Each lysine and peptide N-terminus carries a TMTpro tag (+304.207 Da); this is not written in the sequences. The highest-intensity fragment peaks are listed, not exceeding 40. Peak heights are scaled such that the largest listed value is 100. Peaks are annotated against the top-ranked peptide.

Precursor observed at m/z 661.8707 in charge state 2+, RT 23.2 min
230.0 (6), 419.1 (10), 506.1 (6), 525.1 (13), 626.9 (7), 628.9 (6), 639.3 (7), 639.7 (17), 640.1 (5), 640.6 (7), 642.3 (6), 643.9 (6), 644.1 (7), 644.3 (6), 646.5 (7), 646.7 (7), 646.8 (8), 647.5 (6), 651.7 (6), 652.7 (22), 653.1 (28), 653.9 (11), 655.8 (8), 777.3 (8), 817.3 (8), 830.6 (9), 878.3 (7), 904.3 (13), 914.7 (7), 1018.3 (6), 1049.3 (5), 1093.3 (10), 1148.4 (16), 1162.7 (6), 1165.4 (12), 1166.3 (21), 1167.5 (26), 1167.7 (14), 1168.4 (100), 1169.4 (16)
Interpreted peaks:
* 817.3 = y8
* 904.3 = y9
* 419.1 = b1
* 506.1 = b2
* 777.3 = b5
* 878.3 = b6
* 1049.3 = b8
* 1148.4 = b9
* 642.3 = y6-NH3
* 652.7 = prec-H2O^2+
Leading candidate: NSGTLTNGVR
Confidence: 99%
Other possibilities: none in contention
PTMs: only the fixed ones | Error: -0.5 ppm | Backbone bonds with an ion: 6 of 9 | Neutral mass: 1321.727 Da | Order not fixed by the main ion series: G3-L5, N7-G8

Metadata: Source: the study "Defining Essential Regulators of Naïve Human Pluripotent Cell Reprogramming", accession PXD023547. The sample is from Homo sapiens. Sample details: material: pluripotent stem cell chromatin; extract: anti-PCGF3+5 chromatin immunoprecipitation (RIME). The protease here was trypsin. These are CID spectra acquired on Orbitrap Fusion Lumos. Fragments were measured at unit resolution, so match them within 0.5 m/z.